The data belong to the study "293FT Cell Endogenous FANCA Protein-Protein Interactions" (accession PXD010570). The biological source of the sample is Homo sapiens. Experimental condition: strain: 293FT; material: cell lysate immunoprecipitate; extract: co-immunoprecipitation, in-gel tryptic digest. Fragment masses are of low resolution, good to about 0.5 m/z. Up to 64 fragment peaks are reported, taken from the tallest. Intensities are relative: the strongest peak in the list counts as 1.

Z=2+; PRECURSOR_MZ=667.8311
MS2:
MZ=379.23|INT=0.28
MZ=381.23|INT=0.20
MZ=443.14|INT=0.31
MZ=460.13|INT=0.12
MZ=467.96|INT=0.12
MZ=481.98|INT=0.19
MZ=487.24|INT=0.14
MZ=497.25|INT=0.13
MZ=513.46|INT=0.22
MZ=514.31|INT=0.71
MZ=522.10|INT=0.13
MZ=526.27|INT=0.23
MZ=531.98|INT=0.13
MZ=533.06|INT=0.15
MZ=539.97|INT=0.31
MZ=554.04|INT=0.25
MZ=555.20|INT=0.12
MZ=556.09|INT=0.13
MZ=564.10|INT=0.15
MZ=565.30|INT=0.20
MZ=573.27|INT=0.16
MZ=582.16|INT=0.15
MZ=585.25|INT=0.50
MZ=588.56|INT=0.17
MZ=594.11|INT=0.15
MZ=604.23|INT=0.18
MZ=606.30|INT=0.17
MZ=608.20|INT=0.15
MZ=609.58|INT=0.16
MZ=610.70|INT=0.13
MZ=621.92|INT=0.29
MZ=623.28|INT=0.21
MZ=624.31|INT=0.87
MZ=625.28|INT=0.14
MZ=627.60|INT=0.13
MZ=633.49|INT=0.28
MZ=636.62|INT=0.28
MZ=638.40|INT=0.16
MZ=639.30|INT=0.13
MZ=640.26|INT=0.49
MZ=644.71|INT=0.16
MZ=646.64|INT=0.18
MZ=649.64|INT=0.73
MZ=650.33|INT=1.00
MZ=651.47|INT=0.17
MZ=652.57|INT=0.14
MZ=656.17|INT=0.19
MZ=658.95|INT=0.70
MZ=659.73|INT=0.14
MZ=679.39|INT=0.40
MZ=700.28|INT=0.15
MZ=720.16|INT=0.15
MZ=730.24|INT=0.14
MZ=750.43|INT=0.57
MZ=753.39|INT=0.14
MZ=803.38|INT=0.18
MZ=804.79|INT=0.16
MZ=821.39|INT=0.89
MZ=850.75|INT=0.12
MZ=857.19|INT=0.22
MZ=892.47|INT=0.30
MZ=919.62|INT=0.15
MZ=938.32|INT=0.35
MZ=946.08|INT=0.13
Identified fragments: y3 +FGR at 379.23, y5 +SV at 565.30, y6 +N at 679.39, y7 +A at 750.43, y8 +A at 821.39, y9 +A at 892.47, b4 at 443.14, b5 +A at 514.31, b6 +A at 585.25, y8-H2O at 803.38, precursor-H2O²⁺ at 658.95
Plausible peptides:
* [Ammonia-loss]-C[Carbamidomethyl]SVLAAANSVFGR | 0.99
PTMs: ammonia loss on the N-terminus and carbamidomethylation on C1 | Elemental formula: C57H91N17O18S | Matched intensity: 30% | Protein's organism: Homo sapiens | Neutral mass: 1333.648 Da